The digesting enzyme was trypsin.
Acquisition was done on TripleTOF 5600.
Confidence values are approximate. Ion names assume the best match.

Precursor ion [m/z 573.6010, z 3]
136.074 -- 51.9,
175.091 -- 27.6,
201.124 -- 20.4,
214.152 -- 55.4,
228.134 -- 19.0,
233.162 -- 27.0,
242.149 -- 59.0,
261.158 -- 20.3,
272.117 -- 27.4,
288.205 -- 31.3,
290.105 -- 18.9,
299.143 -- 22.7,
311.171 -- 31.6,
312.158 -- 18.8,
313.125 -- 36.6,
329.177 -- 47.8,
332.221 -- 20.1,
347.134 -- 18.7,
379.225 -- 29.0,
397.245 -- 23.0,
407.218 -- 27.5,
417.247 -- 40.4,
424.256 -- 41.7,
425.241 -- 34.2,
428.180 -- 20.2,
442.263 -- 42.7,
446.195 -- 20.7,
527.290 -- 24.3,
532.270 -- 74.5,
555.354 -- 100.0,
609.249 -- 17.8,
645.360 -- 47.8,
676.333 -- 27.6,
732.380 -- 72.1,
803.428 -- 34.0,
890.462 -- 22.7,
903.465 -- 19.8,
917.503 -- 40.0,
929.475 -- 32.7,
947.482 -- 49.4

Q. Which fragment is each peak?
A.
288.205 → y2 +LR
417.247 → y3 +E
532.270 → y4 +D
645.360 → y5 +I
732.380 → y6 +S
803.428 → y7 +A
890.462 → y8 +S
947.482 → y9 +G
446.195 → b5
609.249 → b6 +Y
929.475 → y9-H2O
428.180 → b5-H2O
136.074 → imm(Y)

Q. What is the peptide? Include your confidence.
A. SSDGVYYGSASIDELR
ID confidence: very high

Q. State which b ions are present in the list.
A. b5 and b6.